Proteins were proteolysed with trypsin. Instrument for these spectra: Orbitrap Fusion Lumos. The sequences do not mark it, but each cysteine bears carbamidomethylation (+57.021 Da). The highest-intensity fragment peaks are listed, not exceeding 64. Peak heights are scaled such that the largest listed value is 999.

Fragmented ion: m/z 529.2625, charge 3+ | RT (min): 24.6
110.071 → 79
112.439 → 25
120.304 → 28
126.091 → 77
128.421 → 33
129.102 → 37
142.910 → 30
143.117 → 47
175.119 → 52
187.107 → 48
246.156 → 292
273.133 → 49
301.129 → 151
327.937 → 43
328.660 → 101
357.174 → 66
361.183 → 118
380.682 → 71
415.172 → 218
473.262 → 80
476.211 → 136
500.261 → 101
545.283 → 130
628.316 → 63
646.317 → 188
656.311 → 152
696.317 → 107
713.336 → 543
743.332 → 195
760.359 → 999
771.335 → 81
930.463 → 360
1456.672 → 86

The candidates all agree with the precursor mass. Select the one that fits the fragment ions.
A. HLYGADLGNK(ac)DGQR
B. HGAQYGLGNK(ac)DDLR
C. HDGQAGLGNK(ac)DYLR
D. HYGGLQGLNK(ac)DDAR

The answer is HYGGLQGLNK(ac)DDAR, option D. Compare the matched b and y ions: 1 for A, 1 for B, 1 for C and 14 for D.

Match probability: 0.90
Assigned peaks:
175.119 y1
246.156 y2
361.183 y3
476.211 y4
646.317 y5
760.359 y6
380.682 y6++
930.463 y8
301.129 b2
415.172 b4
656.311 b6
328.660 b6++
713.336 b7
357.174 b7++
743.332 y6-NH3
696.317 b7-NH3
273.133 a2
628.316 a6
110.071 imm. H
126.091 imm. K(ac)-NH3
143.117 imm. K(ac)